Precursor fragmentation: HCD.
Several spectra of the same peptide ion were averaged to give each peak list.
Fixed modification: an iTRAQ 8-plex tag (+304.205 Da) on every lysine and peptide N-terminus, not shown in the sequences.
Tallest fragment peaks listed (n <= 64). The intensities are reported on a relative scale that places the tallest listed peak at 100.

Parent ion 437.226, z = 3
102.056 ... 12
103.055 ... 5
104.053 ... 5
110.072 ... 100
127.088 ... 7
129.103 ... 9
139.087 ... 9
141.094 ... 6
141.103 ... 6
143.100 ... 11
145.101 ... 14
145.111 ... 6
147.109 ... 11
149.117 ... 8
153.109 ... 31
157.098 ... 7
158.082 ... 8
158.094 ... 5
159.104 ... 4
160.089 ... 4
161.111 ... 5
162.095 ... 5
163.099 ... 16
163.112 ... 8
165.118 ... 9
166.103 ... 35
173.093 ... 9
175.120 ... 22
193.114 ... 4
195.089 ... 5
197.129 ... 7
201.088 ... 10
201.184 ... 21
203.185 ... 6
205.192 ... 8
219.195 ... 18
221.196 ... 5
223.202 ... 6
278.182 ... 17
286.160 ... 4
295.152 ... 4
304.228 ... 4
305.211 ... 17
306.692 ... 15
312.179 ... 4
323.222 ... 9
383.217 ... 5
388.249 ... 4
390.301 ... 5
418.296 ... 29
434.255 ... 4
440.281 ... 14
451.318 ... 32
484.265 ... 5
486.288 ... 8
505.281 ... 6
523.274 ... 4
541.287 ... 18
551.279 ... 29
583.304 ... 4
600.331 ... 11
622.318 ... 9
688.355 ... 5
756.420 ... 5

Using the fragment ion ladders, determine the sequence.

With a charge of 3+, the precursor at m/z 437.226 amounts to 1308.656 Da as a neutral molecule.

Here is the y series, read from the C-terminus and starting from water plus a proton (19.018):
y1 175.120: +156.102 = R
y2 312.179: +137.059 = H
y3 383.217: +71.038 = A
y4 484.265: +101.048 = T
y5 541.287: +57.022 = G
y6 688.355: +147.068 = F
From the last y ion to the whole peptide (MH+): 621.31 = possibly M + W, after taking off the terminal +304.21 (order not shown)

b ladder, starting at 1.007 for a proton, read from the N-terminus:
b2 551.279: +550.272 = possibly D + M, after taking off the terminal +304.21 (order not shown)
b3 622.318: +71.039 = A

Putting the steps together: [gap 550.272]AFGTAHR. This is not a full sequence.

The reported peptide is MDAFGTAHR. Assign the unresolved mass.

550.272 = [iTRAQ8plex]-MD (calculated 550.273)
The whole peptide comes to 1308.655 Da, against 1308.656 measured.

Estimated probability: 99%
Peak identities:
104.053 imm(M)
110.072 imm(H)
158.094 y1-NH3
175.120 y1
295.152 y2-NH3
305.211 whole tag
312.179 y2
383.217 y3
484.265 y4
541.287 y5
551.279 b2
622.318 b3
688.355 y6